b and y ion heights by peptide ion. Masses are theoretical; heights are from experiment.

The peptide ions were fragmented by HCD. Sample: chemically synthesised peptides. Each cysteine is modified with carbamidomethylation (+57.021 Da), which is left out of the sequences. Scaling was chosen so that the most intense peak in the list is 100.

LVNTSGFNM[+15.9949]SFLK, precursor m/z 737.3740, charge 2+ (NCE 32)
213.160 <100> [b2]
1046.498 <93> [y9]
959.466 <85> [y8]
1261.588 <62> [y11]
755.376 <41> [y6]
1147.545 <39> [y10]
327.203 <37> [b3]
147.113 <30> [y1]
494.297 <30> [y4]
260.197 <23> [y2]
902.444 <21> [y7]
407.265 <16> [y3]
641.333 <14> [y5]
428.250 <9> [b4]
523.752 <5> [y9²⁺]
480.236 <4> [y8²⁺]
574.276 <3> [y10²⁺]
719.372 <3> [b7]
451.726 <2> [y7²⁺]
631.298 <2> [y11²⁺]
1360.657 <2> [y12]

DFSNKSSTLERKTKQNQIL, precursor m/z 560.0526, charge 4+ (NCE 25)
659.036 <100> [y17³⁺]
702.703 <96> [b18³⁺]
665.008 <61> [b17³⁺]
615.346 <41> [y5]
132.102 <35> [y1]
263.103 <18> [b2]
697.357 <13> [b12²⁺]
685.909 <7> [y11²⁺]
245.186 <6> [y2]
630.025 <6> [y16³⁺]
629.367 <4> [y10²⁺]
736.433 <4> [y12²⁺]
779.949 <4> [y13²⁺]
823.465 <4> [y14²⁺]
549.313 <3> [y14³⁺]
350.135 <2> [b3]
491.291 <2> [y12³⁺]
622.322 <2> [b16³⁺]
708.059 <2> [y18³⁺]

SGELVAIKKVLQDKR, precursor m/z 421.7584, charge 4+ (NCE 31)
599.885 <100> [y10²⁺]
303.214 <70> [y2]
649.419 <54> [y11²⁺]
175.119 <41> [y1]
433.282 <41> [y11³⁺]
507.825 <37> [y8²⁺]
470.977 <30> [y12³⁺]
145.061 <26> [b2]
400.259 <26> [y10³⁺]
532.998 <26> [y14³⁺]
564.367 <26> [y9²⁺]
659.383 <20> [y5]
705.961 <20> [y12²⁺]
758.452 <20> [y6]
546.299 <17> [y4]
886.547 <17> [y7]
274.103 <13> [b3]
443.777 <13> [y7²⁺]
418.241 <9> [y3]
513.991 <9> [y13³⁺]
330.195 <4> [y5²⁺]
379.730 <4> [y6²⁺]
387.187 <4> [b4]
513.321 <4> [b10²⁺]
1014.642 <4> [y8]
338.885 <2> [y8³⁺]
376.580 <2> [y9³⁺]

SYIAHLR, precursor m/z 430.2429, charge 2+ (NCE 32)
496.299 <100> [y4]
609.383 <91> [y5]
251.103 <33> [b2]
425.262 <28> [y3]
175.119 <17> [y1]
305.195 <11> [y5²⁺]
288.203 <9> [y2]
248.653 <8> [y4²⁺]
364.187 <4> [b3]
386.727 <4> [y6²⁺]
772.446 <3> [y6]

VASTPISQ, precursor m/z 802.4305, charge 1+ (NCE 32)
444.245 <100> [y4]
234.108 <54> [y2]
171.113 <11> [b2]
456.245 <8> [b5]
545.293 <7> [y5]
347.193 <5> [y3]
147.076 <3> [y1]

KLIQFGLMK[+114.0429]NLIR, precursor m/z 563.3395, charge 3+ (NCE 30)
515.330 <100> [y4]
757.468 <80> [y5]
800.503 <60> [b7]
444.758 <54> [y6²⁺]
888.508 <53> [y6]
175.119 <52> [y1]
687.419 <48> [b6]
288.203 <35> [y2]
401.287 <30> [y3]
379.238 <26> [y5²⁺]
931.543 <26> [b8]
603.345 <19> [y9²⁺]
723.916 <18> [y11²⁺]
483.329 <17> [b4]
667.374 <16> [y10²⁺]
501.300 <15> [y7²⁺]
1205.682 <14> [y9]
355.270 <13> [b3]
1058.614 <13> [y8]
780.458 <11> [y12²⁺]
1001.592 <11> [y7]
587.344 <9> [b9²⁺]
344.213 <8> [b6²⁺]
630.397 <8> [b5]
242.186 <6> [b2]
529.811 <6> [y8²⁺]
644.366 <5> [b10²⁺]
700.908 <5> [b11²⁺]
1333.741 <3> [y10]

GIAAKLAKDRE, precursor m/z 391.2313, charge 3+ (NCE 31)
501.291 <100> [y9²⁺]
618.321 <51> [y5]
731.405 <47> [y6]
430.253 <33> [y7²⁺]
465.772 <28> [y8²⁺]
148.060 <16> [y1]
547.283 <16> [y4]
171.113 <15> [b2]
304.162 <11> [y2]
419.188 <8> [y3]
859.500 <7> [y7]
366.206 <5> [y6²⁺]
242.150 <4> [b3]
313.187 <1> [b4]

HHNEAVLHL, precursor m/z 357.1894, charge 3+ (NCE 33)
269.161 <100> [y2]
275.125 <86> [b2]
259.609 <28> [b4²⁺]
382.245 <26> [y3]
195.088 <21> [b3²⁺]
589.248 <20> [b5]
389.168 <17> [b3]
518.211 <17> [b4]
138.066 <14> [b2²⁺]
688.316 <14> [b6]
295.128 <10> [b5²⁺]
481.313 <10> [y4]
132.102 <7> [y1]
552.350 <4> [y5]

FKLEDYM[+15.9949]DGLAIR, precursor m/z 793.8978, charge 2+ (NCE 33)
529.346 <100> [y5]
276.171 <97> [b2]
1311.625 <74> [y11]
389.255 <56> [b3]
1198.541 <53> [y10]
1069.498 <46> [y9]
954.471 <38> [y8]
720.364 <36> [y12²⁺]
175.119 <33> [y1]
644.373 <25> [y6]
791.408 <20> [y7]
359.240 <19> [y3]
633.324 <19> [b5]
518.297 <16> [b4]
288.203 <10> [y2]
796.388 <6> [b6]
1058.450 <6> [b8]
472.324 <3> [y4]
656.316 <2> [y11²⁺]
1228.555 <2> [b10]
1299.593 <2> [b11]

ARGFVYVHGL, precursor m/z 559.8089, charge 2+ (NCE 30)
793.436 <100> [b7]
326.182 <51> [y3]
465.751 <51> [b8²⁺]
494.262 <40> [b9²⁺]
694.367 <26> [b6]
132.102 <14> [y1]
531.304 <9> [b5]
446.240 <8> [y8²⁺]
189.123 <7> [y2]
524.290 <5> [y9²⁺]
347.687 <3> [b6²⁺]
397.221 <3> [b7²⁺]
425.251 <3> [y4]
930.494 <3> [b8]
228.146 <2> [b2]
588.314 <2> [y5]
687.382 <2> [y6]

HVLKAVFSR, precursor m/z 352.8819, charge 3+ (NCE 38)
175.119 <100> [y1]
409.219 <77> [y3]
237.135 <71> [b2]
262.151 <30> [y2]
508.288 <25> [y4]
579.325 <20> [y5]
350.219 <13> [b3]
275.179 <12> [b5²⁺]
354.214 <5> [y6²⁺]
707.420 <4> [y6]
478.314 <2> [b4]
549.351 <2> [b5]

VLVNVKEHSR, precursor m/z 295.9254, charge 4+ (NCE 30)
656.347 <100> [y5]
528.253 <95> [y4]
399.210 <57> [y3]
328.677 <46> [y5²⁺]
435.233 <39> [y7²⁺]
378.212 <31> [y6²⁺]
175.119 <19> [y1]
262.151 <19> [y2]
755.416 <19> [y6]
484.767 <18> [y8²⁺]
213.160 <10> [b2]
869.459 <5> [y7]
200.109 <4> [y3²⁺]
264.630 <2> [y4²⁺]